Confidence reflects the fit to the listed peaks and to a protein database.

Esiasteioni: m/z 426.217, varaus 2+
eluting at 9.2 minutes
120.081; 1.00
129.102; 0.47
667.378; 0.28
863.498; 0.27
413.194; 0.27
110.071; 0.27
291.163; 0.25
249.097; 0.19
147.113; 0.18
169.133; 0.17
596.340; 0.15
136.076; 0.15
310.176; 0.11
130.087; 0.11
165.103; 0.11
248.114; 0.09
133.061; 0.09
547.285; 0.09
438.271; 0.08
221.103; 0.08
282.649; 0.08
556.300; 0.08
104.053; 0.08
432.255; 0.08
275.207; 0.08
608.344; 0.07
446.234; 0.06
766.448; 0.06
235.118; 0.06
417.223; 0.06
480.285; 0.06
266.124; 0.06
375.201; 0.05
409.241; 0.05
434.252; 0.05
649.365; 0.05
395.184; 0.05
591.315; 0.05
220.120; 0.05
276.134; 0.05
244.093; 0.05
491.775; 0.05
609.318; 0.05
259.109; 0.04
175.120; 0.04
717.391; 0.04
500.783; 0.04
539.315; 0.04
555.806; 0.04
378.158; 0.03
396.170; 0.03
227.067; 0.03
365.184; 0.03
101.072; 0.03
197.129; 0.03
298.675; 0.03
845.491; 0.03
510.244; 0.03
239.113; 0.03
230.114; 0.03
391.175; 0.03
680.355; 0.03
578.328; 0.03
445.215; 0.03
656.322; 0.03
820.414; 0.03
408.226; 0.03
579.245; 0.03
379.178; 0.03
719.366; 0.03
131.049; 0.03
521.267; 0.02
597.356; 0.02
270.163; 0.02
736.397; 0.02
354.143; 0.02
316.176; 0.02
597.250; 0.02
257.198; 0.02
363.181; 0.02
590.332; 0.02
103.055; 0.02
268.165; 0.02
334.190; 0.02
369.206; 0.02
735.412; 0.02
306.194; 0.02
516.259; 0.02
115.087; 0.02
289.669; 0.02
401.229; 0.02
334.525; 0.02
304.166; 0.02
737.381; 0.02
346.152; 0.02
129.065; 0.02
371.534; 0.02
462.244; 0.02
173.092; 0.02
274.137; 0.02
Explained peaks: 147.113 [y(1) +K], 310.176 [y(2) +Y], 409.241 [y(3) +V], 480.285 [y(4) +A], 608.344 [y(5) +Q], 736.397 [y(6) +Q], 244.093 [b(2) +DQ], 129.102 [y(1)-H2O], 130.087 [y(1)-NH3], 591.315 [y(5)-NH3], 719.366 [y(6)-NH3], 227.067 [b(2)-NH3], 354.143 [b(3)-H2O], 101.072 [Q immonium], 136.076 [Y immonium]
Peptide: DQQAVYK [90%]
Modified residues: none; Chemical formula: C37H58N10O13; Matched intensity: 20%; Species: Akkermansia muciniphila; Order taken from the database: none
Likely also present: FQHPVAGTYKK, 3+, precursor 425.90. Ions: 275.207 [y(2)], 276.134 [b(2)], 413.194 [b(3)], 438.271 [y(3)], 510.244 [b(4)], 539.315 [y(4)], 596.340 [y(5)], 609.318 [b(5)], 667.378 [y(6)], 680.355 [b(6)], 766.448 [y(7)], 863.498 [y(8)]

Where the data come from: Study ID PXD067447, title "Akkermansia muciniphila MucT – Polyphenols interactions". The sample derives from Akkermansia muciniphila ATCC BAA-835. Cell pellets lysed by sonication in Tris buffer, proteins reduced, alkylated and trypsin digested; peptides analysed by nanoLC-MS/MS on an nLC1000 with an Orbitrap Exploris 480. Experimental condition: strain: MucT (ATCC BAA-835); material: cells; medium: basal medium; treatment: vehicle control; time: 12 h. Protease: trypsin. The instrument was Orbitrap Exploris 480, and the fragmentation method was HCD.